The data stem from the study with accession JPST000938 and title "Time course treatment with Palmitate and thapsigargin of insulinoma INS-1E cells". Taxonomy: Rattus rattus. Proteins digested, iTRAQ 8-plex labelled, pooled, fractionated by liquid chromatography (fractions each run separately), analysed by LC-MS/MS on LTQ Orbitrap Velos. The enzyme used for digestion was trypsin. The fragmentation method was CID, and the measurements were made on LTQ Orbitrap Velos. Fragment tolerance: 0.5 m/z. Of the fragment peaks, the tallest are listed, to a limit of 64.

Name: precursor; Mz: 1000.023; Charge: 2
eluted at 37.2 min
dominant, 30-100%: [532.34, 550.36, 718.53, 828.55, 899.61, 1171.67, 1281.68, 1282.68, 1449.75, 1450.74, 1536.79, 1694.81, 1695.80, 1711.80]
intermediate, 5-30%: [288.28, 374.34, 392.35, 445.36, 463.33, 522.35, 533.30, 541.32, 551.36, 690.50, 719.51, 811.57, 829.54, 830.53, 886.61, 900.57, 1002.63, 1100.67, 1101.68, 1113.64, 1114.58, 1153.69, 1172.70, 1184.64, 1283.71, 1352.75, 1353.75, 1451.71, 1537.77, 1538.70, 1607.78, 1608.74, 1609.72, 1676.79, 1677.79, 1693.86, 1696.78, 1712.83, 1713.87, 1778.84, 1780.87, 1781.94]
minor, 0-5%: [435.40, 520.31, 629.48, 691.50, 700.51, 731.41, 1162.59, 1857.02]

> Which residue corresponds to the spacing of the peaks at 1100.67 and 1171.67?
Taking the difference yields 71.00, in agreement with alanine (A), residue mass 71.04.

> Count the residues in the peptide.
17 residues long.

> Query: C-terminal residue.
R = arginine.

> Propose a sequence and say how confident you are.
{"[iTRAQ8plex]-SASPAPADVAPAQEDLR": "almost certain"}

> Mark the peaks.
{"y14+": 1449.75, "y12+": 1281.68, "y7+": 828.55, "y14+ M+1": 1450.74, "b3+": 550.36, "y12+ M+1": 1282.68, "b10+": 1171.67, "b5+": 718.53, "y4+": 532.34, "y8+": 899.61, "b15+": 1711.80, "y15+": 1536.79, "b15+ M+1": 1712.83, "y7+ M+1": 829.54, "b10+ M+1": 1172.70, "b9+": 1100.67, "y15+ M+1": 1537.77, "y16+": 1607.78, "b2+": 463.33, "b1+": 392.35, "y16+ M+1": 1608.74, "y2+": 288.28, "y8+ M+1": 900.57, "y10+": 1113.64, "a5+": 690.50, "b2-H2O+": 445.36, "a3+": 522.35, "y13+": 1352.75, "b9+ M+1": 1101.68, "b5+ M+1": 719.51, "b3+ M+1": 551.36, "b7+": 886.61, "y13+ M+1": 1353.75, "y7-NH3+": 811.57, "y10+ M+1": 1114.58, "y11+": 1184.64, "b15-H2O+": 1693.86, "b10-H2O+": 1153.69, "b5-H2O+": 700.51, "b4-H2O+": 629.48, "a2+": 435.40, "y6+": 731.41}

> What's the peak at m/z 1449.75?
m/z 1449.75 is labelled y14+, which refers to the last 14 residues (PAPADVAPAQEDLR), charge 1+.

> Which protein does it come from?
Ras GTPase-activating protein-binding protein 1 (G3bp1, D3ZYS7, Rattus norvegicus), residues 229 to 245 (not unique: other genes encoding it, 1).

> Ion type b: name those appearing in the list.
b1, b2, b3, b5, b7, b9, b10 and b15.

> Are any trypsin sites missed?
None were missed.